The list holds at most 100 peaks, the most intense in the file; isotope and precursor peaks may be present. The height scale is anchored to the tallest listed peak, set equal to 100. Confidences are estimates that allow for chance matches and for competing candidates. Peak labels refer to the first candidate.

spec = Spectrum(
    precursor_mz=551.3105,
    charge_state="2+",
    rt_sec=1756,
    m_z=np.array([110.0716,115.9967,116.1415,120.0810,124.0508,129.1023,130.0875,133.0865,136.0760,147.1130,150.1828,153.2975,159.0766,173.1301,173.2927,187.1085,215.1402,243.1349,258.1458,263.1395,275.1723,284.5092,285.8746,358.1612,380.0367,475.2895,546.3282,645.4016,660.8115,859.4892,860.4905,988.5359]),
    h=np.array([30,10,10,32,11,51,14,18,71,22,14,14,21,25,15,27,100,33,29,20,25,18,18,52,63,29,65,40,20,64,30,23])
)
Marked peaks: 147.1130 = y(1) +K, 275.1723 = y(2) +Q, 475.2895 = y(4) +SI, 546.3282 = y(5) +A, 645.4016 = y(6) +V, 859.4892 = y(8) +DV, 988.5359 = y(9) +E, 243.1349 = b(2) +LE, 358.1612 = b(3) +D, 129.1023 = y(1)-H2O, 130.0875 = y(1)-NH3, 258.1458 = y(2)-NH3, 215.1402 = a(2), 159.0766 = int(AS), 860.4905 = y(8) isotope
Putative IDs:
1. LEDVVASIQK [almost certain, 99%]
Modified residues: none; Formula: C48H84N12O17; Calculated monoisotopic mass: 1100.6077 Da; Intensity explained: 59%; Bonds covered: 8 of 9; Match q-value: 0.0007; From protein: Isocitric dehydrogenase subunit beta (Idh3b, Q9VD58); Species: Drosophila melanogaster; Precursor neutral mass: 1100.606 Da; Order taken from the database: S7-I8

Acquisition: The material is from Drosophila melanogaster. Conditions of this sample: strain: Schneider 2 (S2) cells; material: cultured cells; medium: Sf-900II serum-free medium. The proteins were cleaved with trypsin.